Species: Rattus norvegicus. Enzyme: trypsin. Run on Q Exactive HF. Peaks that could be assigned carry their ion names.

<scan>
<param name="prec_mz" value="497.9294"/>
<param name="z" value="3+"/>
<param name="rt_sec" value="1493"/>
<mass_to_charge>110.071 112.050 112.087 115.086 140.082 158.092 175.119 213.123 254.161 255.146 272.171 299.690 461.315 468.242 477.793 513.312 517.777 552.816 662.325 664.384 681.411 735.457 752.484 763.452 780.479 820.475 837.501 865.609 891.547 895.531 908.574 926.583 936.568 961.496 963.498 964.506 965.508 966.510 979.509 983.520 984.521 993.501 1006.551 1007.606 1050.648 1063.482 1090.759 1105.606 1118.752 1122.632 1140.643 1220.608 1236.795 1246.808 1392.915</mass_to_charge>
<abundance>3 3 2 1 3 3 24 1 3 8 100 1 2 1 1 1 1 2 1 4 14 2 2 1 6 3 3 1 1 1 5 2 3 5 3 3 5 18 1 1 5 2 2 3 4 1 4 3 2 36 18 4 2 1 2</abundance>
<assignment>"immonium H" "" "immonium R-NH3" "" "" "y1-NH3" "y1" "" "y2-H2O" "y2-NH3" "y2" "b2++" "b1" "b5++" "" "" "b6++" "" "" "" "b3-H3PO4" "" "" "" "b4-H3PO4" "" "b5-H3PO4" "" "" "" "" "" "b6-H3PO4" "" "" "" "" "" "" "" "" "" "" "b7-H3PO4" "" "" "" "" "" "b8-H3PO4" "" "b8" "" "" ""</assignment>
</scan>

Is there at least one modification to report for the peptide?
Yes, the peptide has a TMTpro tag on the N-terminus and phosphorylation on T3.

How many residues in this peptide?
Residue count: 10.

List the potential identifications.
[TMTpro]-RHT[Phospho]VGVADPR
Conf.: confident, 99%

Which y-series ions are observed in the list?
y1 and y2.

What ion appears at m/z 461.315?
The peak at m/z 461.315 comes from b1, that is, the first residue (R), charge 1+.

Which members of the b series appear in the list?
b1, b2, b5, b6 and b8.